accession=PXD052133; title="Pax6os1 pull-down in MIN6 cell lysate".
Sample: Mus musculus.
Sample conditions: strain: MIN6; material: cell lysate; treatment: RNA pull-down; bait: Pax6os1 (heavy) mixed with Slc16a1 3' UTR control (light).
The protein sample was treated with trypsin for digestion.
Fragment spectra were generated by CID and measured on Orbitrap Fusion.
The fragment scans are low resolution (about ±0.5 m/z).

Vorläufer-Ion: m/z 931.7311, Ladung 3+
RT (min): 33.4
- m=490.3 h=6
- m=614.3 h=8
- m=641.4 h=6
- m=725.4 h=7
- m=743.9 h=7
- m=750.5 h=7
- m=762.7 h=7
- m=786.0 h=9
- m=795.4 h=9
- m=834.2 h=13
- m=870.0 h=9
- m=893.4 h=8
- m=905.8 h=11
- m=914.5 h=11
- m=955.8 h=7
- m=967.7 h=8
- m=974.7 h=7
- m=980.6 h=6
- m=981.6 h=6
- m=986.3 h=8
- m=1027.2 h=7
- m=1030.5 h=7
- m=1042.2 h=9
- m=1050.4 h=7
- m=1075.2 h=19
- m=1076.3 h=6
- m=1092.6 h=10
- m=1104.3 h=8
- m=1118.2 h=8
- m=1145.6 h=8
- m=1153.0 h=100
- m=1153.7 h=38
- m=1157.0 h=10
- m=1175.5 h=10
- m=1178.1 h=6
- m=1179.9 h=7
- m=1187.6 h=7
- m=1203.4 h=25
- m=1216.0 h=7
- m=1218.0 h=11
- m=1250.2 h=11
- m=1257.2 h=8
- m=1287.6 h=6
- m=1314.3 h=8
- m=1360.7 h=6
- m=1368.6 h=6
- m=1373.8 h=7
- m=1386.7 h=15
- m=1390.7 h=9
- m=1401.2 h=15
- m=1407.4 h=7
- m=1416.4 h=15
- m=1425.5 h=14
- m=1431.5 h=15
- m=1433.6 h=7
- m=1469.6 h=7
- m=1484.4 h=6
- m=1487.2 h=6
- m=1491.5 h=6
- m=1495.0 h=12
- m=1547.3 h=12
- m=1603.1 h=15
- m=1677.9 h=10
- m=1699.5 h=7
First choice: SGDETPGSEAPGDK(+8.01)AVEEQGDDQDSEK(+8.01)
Est. probability: 0.80
Assignments:
490.3,b5
614.3,y5
967.7,y18++
1104.3,y21++
1145.6,b23-H2O++
1153.0,y22++
1203.4,y23++ or b24-H2O++
1287.6,y11
1368.6,y12-H2O
1386.7,y12